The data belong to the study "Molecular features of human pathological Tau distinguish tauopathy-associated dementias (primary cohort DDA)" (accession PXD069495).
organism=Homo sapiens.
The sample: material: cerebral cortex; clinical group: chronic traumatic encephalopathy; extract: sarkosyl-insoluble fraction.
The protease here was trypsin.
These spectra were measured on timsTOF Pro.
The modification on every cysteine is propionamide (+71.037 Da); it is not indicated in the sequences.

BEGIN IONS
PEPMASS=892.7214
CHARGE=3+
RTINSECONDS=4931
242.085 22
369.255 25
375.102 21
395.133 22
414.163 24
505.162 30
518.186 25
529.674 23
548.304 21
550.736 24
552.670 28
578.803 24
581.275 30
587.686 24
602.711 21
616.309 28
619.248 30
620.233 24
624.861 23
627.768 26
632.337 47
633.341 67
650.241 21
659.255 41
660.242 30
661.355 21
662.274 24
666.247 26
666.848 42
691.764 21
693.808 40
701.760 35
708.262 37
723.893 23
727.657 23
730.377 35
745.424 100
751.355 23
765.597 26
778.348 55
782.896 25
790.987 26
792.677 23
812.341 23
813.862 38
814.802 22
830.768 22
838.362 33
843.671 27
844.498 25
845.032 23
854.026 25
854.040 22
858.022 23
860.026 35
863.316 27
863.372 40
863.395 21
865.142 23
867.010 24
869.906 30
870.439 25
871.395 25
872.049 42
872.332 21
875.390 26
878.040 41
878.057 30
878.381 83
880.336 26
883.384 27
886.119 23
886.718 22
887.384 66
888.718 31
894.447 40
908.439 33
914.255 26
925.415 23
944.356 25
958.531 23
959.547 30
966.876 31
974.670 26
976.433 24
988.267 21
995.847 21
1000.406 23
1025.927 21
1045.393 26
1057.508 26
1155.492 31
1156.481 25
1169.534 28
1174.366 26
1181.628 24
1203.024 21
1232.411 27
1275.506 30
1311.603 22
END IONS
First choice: none found
Precursor neutral mass: 2675.142 Da